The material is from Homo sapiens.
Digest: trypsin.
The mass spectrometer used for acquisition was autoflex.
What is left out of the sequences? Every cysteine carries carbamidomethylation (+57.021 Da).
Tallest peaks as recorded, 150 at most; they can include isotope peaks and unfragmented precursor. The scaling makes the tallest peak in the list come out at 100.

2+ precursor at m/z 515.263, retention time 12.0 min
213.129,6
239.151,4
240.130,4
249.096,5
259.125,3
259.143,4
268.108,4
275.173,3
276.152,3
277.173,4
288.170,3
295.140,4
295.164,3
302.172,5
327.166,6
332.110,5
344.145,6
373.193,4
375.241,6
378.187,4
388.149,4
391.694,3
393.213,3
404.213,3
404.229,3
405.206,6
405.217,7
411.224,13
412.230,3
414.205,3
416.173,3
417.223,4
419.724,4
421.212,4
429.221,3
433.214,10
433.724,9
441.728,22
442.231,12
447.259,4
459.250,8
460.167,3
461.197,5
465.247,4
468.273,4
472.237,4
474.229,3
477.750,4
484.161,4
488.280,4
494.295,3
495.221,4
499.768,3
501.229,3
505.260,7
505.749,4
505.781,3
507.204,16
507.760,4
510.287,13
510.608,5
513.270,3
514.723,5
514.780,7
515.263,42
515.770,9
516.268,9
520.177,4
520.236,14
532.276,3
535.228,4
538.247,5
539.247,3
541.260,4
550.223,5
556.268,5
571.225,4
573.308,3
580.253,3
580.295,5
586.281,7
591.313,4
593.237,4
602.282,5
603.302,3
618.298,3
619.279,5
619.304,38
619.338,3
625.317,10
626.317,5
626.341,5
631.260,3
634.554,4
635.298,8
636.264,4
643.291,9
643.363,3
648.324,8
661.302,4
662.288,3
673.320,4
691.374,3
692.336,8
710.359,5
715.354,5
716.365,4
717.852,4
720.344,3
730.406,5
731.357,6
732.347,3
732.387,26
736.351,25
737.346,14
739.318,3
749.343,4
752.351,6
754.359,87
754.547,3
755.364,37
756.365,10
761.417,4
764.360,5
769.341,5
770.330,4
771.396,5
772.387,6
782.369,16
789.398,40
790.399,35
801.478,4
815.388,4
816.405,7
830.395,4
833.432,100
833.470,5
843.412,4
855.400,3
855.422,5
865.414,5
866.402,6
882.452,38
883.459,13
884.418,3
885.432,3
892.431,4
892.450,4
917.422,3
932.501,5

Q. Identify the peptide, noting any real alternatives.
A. {"FKEDVYTK": "firm"}

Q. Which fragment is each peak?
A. y3 411.224; y4 510.287; y5 625.317; y6 754.359; y7 882.452; y7(2+) 441.728; b3 405.217; b4 520.236; b5 619.304; b6 782.369; b6(2+) 391.694; y3-H2O 393.213; y6-H2O 736.351; y6-NH3 737.346; b2-NH3 259.143; b5-NH3 602.282; b6-H2O 764.360; b7-H2O 865.414; b7-NH3 866.402; b7-H2O(2+) 433.214; a5 591.313; precursor(2+) 515.263; EDV internal 344.145; KEDV internal 472.237; EDVY internal 507.204; y3 13C 412.230; y7(2+) 13C 442.231; precursor(2+) 13C 515.770; precursor(2+) 13C2 516.268; y5 13C 626.317; y6 13C 755.364; y6 13C2 756.365; y7 13C 883.459

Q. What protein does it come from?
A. Phosphatidylinositol-3-phosphate phosphatase MTMR1 (MTMR1, Q13613), residues 550 to 557.

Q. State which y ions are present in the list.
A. y3, y4, y5, y6 and y7.

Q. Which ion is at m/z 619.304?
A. The signal at m/z 619.304 is annotated b5: the first 5 residues (FKEDV), charge 1+.